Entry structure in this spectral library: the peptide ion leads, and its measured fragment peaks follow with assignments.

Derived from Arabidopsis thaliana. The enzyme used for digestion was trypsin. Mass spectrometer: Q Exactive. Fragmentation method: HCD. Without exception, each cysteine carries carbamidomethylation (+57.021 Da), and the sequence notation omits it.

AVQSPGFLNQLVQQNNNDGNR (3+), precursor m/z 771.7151
mz: 733.3723 | relInt: 100
mz: 452.2176 | relInt: 75
mz: 502.2659 | relInt: 72
mz: 733.0375 | relInt: 66
mz: 226.2537 | relInt: 64
mz: 321.1771 | relInt: 60
mz: 1060.4460 | relInt: 53 | assignment: y9 M+1
mz: 1141.5708 | relInt: 52
mz: 668.3970 | relInt: 51
mz: 551.2832 | relInt: 46
mz: 964.9717 | relInt: 43 | assignment: y17²⁺ M+1
mz: 1059.4515 | relInt: 43 | assignment: y9
mz: 299.1717 | relInt: 35 | assignment: b3
mz: 571.2886 | relInt: 35
mz: 346.1841 | relInt: 35 | assignment: y3
mz: 1056.5422 | relInt: 35
mz: 664.3707 | relInt: 34
mz: 804.3247 | relInt: 31
mz: 800.4399 | relInt: 31 | assignment: b8
mz: 932.3833 | relInt: 30
mz: 1212.5930 | relInt: 30
mz: 927.5004 | relInt: 30
mz: 386.2025 | relInt: 29 | assignment: b4
mz: 799.4412 | relInt: 28
mz: 964.4708 | relInt: 28 | assignment: y17²⁺
mz: 1003.5285 | relInt: 28
mz: 803.3391 | relInt: 27 | assignment: y7
mz: 230.1501 | relInt: 27
mz: 1158.5280 | relInt: 26 | assignment: y10
mz: 234.1450 | relInt: 26
mz: 1159.5164 | relInt: 26
mz: 689.2953 | relInt: 23 | assignment: y6
mz: 171.1130 | relInt: 23 | assignment: b2
mz: 340.1868 | relInt: 22
mz: 1043.4071 | relInt: 22
mz: 931.3976 | relInt: 22 | assignment: y8
mz: 956.4585 | relInt: 21 | assignment: y17-NH3²⁺ M+1
mz: 226.2376 | relInt: 21
mz: 792.4282 | relInt: 20
mz: 1155.6165 | relInt: 20 | assignment: b11
mz: 1042.4333 | relInt: 19 | assignment: y9-NH3
mz: 569.3329 | relInt: 19
mz: 906.4753 | relInt: 19
mz: 528.7728 | relInt: 18
mz: 1042.5386 | relInt: 18 | assignment: b10
mz: 580.2924 | relInt: 17
mz: 657.3365 | relInt: 17 | assignment: internal-PGFLNQ
mz: 1008.4908 | relInt: 16
mz: 439.2548 | relInt: 16
mz: 723.3922 | relInt: 16
mz: 216.0981 | relInt: 15
mz: 461.2117 | relInt: 15 | assignment: y4
mz: 984.9873 | relInt: 15
mz: 1270.6140 | relInt: 15
mz: 727.0347 | relInt: 15
mz: 521.7211 | relInt: 14 | assignment: y9-NH3²⁺
mz: 260.1068 | relInt: 14
mz: 228.1347 | relInt: 13
mz: 827.3970 | relInt: 13
mz: 1257.5570 | relInt: 13
mz: 914.3796 | relInt: 13 | assignment: y8-NH3
mz: 356.1937 | relInt: 12 | assignment: internal-LNQ
mz: 766.3691 | relInt: 12
mz: 955.9633 | relInt: 12 | assignment: y17-NH3²⁺
mz: 575.2537 | relInt: 12 | assignment: y5
mz: 650.3862 | relInt: 12
mz: 212.1396 | relInt: 12
mz: 530.7314 | relInt: 12
mz: 536.7769 | relInt: 11
mz: 1072.5336 | relInt: 11
mz: 1194.5853 | relInt: 11
mz: 341.1840 | relInt: 11
mz: 869.4894 | relInt: 11
mz: 175.1192 | relInt: 11 | assignment: y1
mz: 1124.5424 | relInt: 10
mz: 211.1444 | relInt: 10
mz: 522.2711 | relInt: 10 | assignment: b6-H2O
mz: 578.3118 | relInt: 10
mz: 917.4532 | relInt: 10
mz: 521.7698 | relInt: 10
mz: 258.1088 | relInt: 10
mz: 1170.5122 | relInt: 10
mz: 343.1608 | relInt: 10
mz: 436.7159 | relInt: 9
mz: 687.3480 | relInt: 9 | assignment: b7
mz: 302.1492 | relInt: 9 | assignment: internal-PGF
mz: 464.2524 | relInt: 9
mz: 240.0981 | relInt: 9
mz: 457.7433 | relInt: 8
mz: 389.1488 | relInt: 8
mz: 493.7573 | relInt: 8
mz: 782.4193 | relInt: 8 | assignment: b8-H2O
mz: 359.1740 | relInt: 8
mz: 767.0333 | relInt: 8
mz: 1042.9740 | relInt: 8
mz: 212.1030 | relInt: 8
mz: 745.3740 | relInt: 8
mz: 754.4031 | relInt: 8
mz: 698.3571 | relInt: 8
mz: 915.3593 | relInt: 8
Confidence: secure

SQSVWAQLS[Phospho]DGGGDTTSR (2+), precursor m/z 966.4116
mz: 384.1880 | relInt: 100 | assignment: b4-H2O
mz: 1246.5665 | relInt: 95 | assignment: y13-H3PO4
mz: 1047.4711 | relInt: 88 | assignment: y11-H3PO4
mz: 917.4221 | relInt: 88 | assignment: prec-H3PO4²⁺
mz: 1432.6462 | relInt: 86 | assignment: y14-H3PO4
mz: 216.0980 | relInt: 80 | assignment: b2
mz: 226.2482 | relInt: 79
mz: 1344.5428 | relInt: 75 | assignment: y13
mz: 285.1196 | relInt: 74 | assignment: b3-H2O
mz: 1530.6226 | relInt: 73 | assignment: y14
mz: 750.3378 | relInt: 58 | assignment: y8
mz: 1032.3623 | relInt: 55 | assignment: y10
mz: 934.3783 | relInt: 43 | assignment: y10-H3PO4
mz: 1175.5287 | relInt: 42 | assignment: y12-H3PO4
mz: 1256.4834 | relInt: 42 | assignment: y12-NH3
mz: 303.1300 | relInt: 40 | assignment: b3
mz: 733.3281 | relInt: 37
mz: 588.2775 | relInt: 37 | assignment: b5
mz: 1158.5059 | relInt: 35
mz: 464.2461 | relInt: 32 | assignment: y4
mz: 865.3638 | relInt: 32 | assignment: y9
mz: 659.3140 | relInt: 32 | assignment: b6
mz: 402.1994 | relInt: 31 | assignment: b4
mz: 1145.4438 | relInt: 31 | assignment: y11
mz: 1134.5360 | relInt: 30
mz: 1255.4966 | relInt: 25 | assignment: y12-H2O
mz: 159.0916 | relInt: 23 | assignment: immonium W
mz: 641.3045 | relInt: 22 | assignment: b6-H2O
mz: 934.7192 | relInt: 20
mz: 356.1938 | relInt: 20
mz: 765.8152 | relInt: 20 | assignment: y14²⁺
mz: 570.2677 | relInt: 19 | assignment: b5-H2O
mz: 957.9074 | relInt: 18 | assignment: prec-H2O²⁺ M+1
mz: 1221.5646 | relInt: 18
mz: 204.0867 | relInt: 17
mz: 787.3747 | relInt: 17 | assignment: b7
mz: 262.1510 | relInt: 17 | assignment: y2
mz: 716.8249 | relInt: 17 | assignment: y14-H3PO4²⁺
mz: 908.9086 | relInt: 16
mz: 567.7692 | relInt: 16
mz: 934.0964 | relInt: 16
mz: 560.2836 | relInt: 15 | assignment: a5
mz: 175.1190 | relInt: 15 | assignment: y1
mz: 363.1993 | relInt: 15 | assignment: y3
mz: 158.0924 | relInt: 14 | assignment: y1-NH3
mz: 636.2964 | relInt: 14 | assignment: y6
mz: 1127.4673 | relInt: 14
mz: 1618.7489 | relInt: 14 | assignment: y16-H3PO4
mz: 199.0715 | relInt: 13 | assignment: b2-NH3
mz: 693.3176 | relInt: 13 | assignment: y7
mz: 933.7642 | relInt: 13
mz: 908.4286 | relInt: 13
mz: 408.2235 | relInt: 13
mz: 373.1878 | relInt: 12 | assignment: internal-SVW
mz: 1716.7251 | relInt: 12 | assignment: y16
mz: 1465.6532 | relInt: 12
mz: 858.8742 | relInt: 12
mz: 1273.5044 | relInt: 11 | assignment: y12
mz: 386.1809 | relInt: 11 | assignment: internal-WAQ
mz: 186.0868 | relInt: 11
mz: 957.4075 | relInt: 11 | assignment: prec-H2O²⁺
mz: 809.8757 | relInt: 11 | assignment: y16-H3PO4²⁺
mz: 1157.5258 | relInt: 11
mz: 935.0468 | relInt: 11
mz: 892.0633 | relInt: 11
mz: 900.4446 | relInt: 10
mz: 1049.4629 | relInt: 10
mz: 1135.5225 | relInt: 10
mz: 1284.4994 | relInt: 10
mz: 1235.5100 | relInt: 10
mz: 971.5052 | relInt: 10
mz: 941.9281 | relInt: 9
mz: 426.2107 | relInt: 9
mz: 374.2016 | relInt: 9 | assignment: a4
mz: 1084.4740 | relInt: 9
mz: 1629.6748 | relInt: 8
mz: 521.3057 | relInt: 8
mz: 245.0947 | relInt: 8
mz: 946.3751 | relInt: 8
mz: 261.1544 | relInt: 8
mz: 624.2807 | relInt: 8
mz: 770.3515 | relInt: 8 | assignment: b7-NH3
mz: 333.1211 | relInt: 8
mz: 1309.0265 | relInt: 7
mz: 444.2209 | relInt: 7 | assignment: internal-SVWA
mz: 1222.5487 | relInt: 7
mz: 579.2650 | relInt: 7
mz: 882.4413 | relInt: 7 | assignment: b8-H2O
mz: 355.1746 | relInt: 7 | assignment: internal-SVW-H2O
mz: 708.3095 | relInt: 7
mz: 258.1230 | relInt: 7 | assignment: internal-WA
mz: 873.0238 | relInt: 7
mz: 868.4047 | relInt: 7
mz: 701.3270 | relInt: 7
mz: 1358.0219 | relInt: 7
mz: 642.2993 | relInt: 7
mz: 571.2551 | relInt: 7 | assignment: b5-NH3
mz: 159.1124 | relInt: 7
mz: 1083.9525 | relInt: 6
mz: 181.0604 | relInt: 6
Confidence: secure

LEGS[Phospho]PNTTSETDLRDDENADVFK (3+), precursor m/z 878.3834
mz: 845.7226 | relInt: 100 | assignment: prec-H3PO4³⁺
mz: 226.2535 | relInt: 97
mz: 1083.9937 | relInt: 88 | assignment: y19²⁺
mz: 765.0117 | relInt: 61
mz: 1147.0112 | relInt: 61 | assignment: y21-H3PO4²⁺
mz: 661.3227 | relInt: 58 | assignment: y11²⁺
mz: 243.1339 | relInt: 50 | assignment: b2
mz: 369.1765 | relInt: 45 | assignment: b4-H3PO4
mz: 215.1391 | relInt: 43 | assignment: a2
mz: 1138.9917 | relInt: 40
mz: 200.1393 | relInt: 38
mz: 989.9219 | relInt: 38
mz: 872.7104 | relInt: 34 | assignment: prec-NH3³⁺
mz: 1121.4644 | relInt: 34
mz: 802.6835 | relInt: 34
mz: 862.1168 | relInt: 33
mz: 1090.0050 | relInt: 29
mz: 226.2376 | relInt: 28
mz: 989.4274 | relInt: 28
mz: 839.7209 | relInt: 28
mz: 294.1808 | relInt: 27 | assignment: y2
mz: 1035.9677 | relInt: 25 | assignment: y18²⁺ M+1
mz: 940.4307 | relInt: 24
mz: 228.1341 | relInt: 24
mz: 978.4448 | relInt: 22 | assignment: y17²⁺
mz: 927.9197 | relInt: 22 | assignment: y16²⁺
mz: 845.4173 | relInt: 21
mz: 393.2491 | relInt: 20 | assignment: y3
mz: 1071.9773 | relInt: 18
mz: 746.0041 | relInt: 18
mz: 1035.4663 | relInt: 18 | assignment: y18²⁺
mz: 1195.0122 | relInt: 18
mz: 356.1921 | relInt: 18
mz: 873.3668 | relInt: 17
mz: 769.3594 | relInt: 16 | assignment: y13²⁺
mz: 723.3328 | relInt: 16
mz: 1120.9557 | relInt: 16
mz: 1075.9884 | relInt: 16
mz: 829.3553 | relInt: 16
mz: 872.3781 | relInt: 16 | assignment: prec-H2O³⁺
mz: 759.3439 | relInt: 16
mz: 866.6998 | relInt: 16
mz: 1118.4993 | relInt: 14 | assignment: y20-H3PO4²⁺
mz: 232.1409 | relInt: 13
mz: 392.1131 | relInt: 13
mz: 277.0848 | relInt: 13
mz: 747.9796 | relInt: 13
mz: 385.2561 | relInt: 12
mz: 868.3739 | relInt: 12
mz: 912.4199 | relInt: 11
mz: 960.9042 | relInt: 11
mz: 828.8561 | relInt: 11
mz: 1045.9550 | relInt: 11
mz: 858.5143 | relInt: 11
mz: 997.4707 | relInt: 11
mz: 214.1007 | relInt: 11
mz: 722.9998 | relInt: 10
mz: 834.0438 | relInt: 10
mz: 1154.5388 | relInt: 10
mz: 1194.5105 | relInt: 10
mz: 1138.5110 | relInt: 10
mz: 1112.4418 | relInt: 9 | assignment: b20-NH3²⁺
mz: 825.1215 | relInt: 9
mz: 862.5164 | relInt: 9
mz: 1077.0524 | relInt: 9
mz: 718.8490 | relInt: 9
mz: 819.8731 | relInt: 9
mz: 822.3961 | relInt: 9 | assignment: y7
mz: 835.0267 | relInt: 8
mz: 796.3486 | relInt: 8
mz: 764.0187 | relInt: 8
mz: 1146.0157 | relInt: 8
mz: 828.3625 | relInt: 8
mz: 1099.1646 | relInt: 8
mz: 2651.2168 | relInt: 8
mz: 865.7230 | relInt: 8
mz: 825.3627 | relInt: 8 | assignment: y14-NH3²⁺
mz: 1074.9904 | relInt: 8 | assignment: y19-H2O²⁺
mz: 854.9225 | relInt: 8
mz: 767.8444 | relInt: 8
mz: 1211.5336 | relInt: 8 | assignment: y22-H3PO4²⁺
mz: 866.3708 | relInt: 8
mz: 1164.5300 | relInt: 7
mz: 996.9747 | relInt: 7
mz: 861.3630 | relInt: 7
mz: 911.9138 | relInt: 7
mz: 1178.9766 | relInt: 7
mz: 663.3098 | relInt: 7
mz: 993.4224 | relInt: 7
mz: 1027.4598 | relInt: 7
mz: 196.1079 | relInt: 7
mz: 920.5772 | relInt: 7
mz: 850.1080 | relInt: 7
mz: 460.2417 | relInt: 7
mz: 850.3164 | relInt: 7
mz: 820.3859 | relInt: 6
mz: 870.3631 | relInt: 6
mz: 201.1238 | relInt: 6
mz: 195.2200 | relInt: 6
mz: 414.8968 | relInt: 6
Confidence: secure